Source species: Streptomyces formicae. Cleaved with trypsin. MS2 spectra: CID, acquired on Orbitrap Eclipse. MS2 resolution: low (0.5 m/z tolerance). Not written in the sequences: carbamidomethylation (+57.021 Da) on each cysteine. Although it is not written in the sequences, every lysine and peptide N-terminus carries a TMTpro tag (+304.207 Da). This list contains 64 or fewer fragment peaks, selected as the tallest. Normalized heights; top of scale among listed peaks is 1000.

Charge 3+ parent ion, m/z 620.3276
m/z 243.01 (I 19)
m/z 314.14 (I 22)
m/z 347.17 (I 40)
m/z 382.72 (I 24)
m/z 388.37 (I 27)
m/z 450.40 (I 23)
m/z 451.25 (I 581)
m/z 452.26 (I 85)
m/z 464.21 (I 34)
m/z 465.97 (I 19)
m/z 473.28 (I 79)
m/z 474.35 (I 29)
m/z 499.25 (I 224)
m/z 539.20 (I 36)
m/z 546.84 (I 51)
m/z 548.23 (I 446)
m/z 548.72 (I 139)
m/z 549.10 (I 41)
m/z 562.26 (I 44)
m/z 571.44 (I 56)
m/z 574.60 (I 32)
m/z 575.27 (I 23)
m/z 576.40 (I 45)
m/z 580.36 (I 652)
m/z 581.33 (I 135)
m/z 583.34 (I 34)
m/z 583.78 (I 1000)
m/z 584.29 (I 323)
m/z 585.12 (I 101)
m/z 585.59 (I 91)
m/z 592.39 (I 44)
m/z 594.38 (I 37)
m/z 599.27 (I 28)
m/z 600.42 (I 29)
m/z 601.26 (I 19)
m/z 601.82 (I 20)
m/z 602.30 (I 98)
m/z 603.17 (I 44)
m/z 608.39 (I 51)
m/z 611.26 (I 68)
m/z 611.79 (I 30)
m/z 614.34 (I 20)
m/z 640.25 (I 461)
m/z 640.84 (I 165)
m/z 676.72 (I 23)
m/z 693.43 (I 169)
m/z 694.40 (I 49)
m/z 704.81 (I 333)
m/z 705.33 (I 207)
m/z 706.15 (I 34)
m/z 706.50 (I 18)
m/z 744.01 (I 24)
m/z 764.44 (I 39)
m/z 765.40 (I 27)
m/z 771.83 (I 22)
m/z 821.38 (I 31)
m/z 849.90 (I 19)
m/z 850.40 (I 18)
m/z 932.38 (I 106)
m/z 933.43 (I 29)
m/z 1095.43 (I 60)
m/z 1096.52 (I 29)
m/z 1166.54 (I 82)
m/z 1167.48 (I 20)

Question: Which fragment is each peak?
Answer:
- 451.25: y1 +K
- 580.36: y2 +E
- 693.43: y3 +L
- 347.17: y3 2+
- 764.44: y4 +A
- 382.72: y4 2+
- 464.21: y5 2+ +Y
- 932.38: b7
- 1095.43: b8 +Y
- 548.23: b8 2+
- 1166.54: b9 +A
- 583.78: b9 2+
- 640.25: b10 2+ +L
- 704.81: b11 2+ +E
- 562.26: y2-H2O
- 539.20: b8-H2O 2+
- 452.26: y1 13C
- 581.33: y2 13C
- 694.40: y3 13C
- 933.43: b7 13C
- 1096.52: b8 13C
- 1167.48: b9 13C

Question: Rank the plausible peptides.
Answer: GGGDDPEYALEK (confident, 99%)

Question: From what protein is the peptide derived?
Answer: DNA polymerase III subunit delta (holA, A0ABY3WSM0), residues 304 to 315 (not unique: other genes encoding it, 1).

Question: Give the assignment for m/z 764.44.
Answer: That peak, m/z 764.44, is y4: the last 4 residues (ALEK), charge 1+.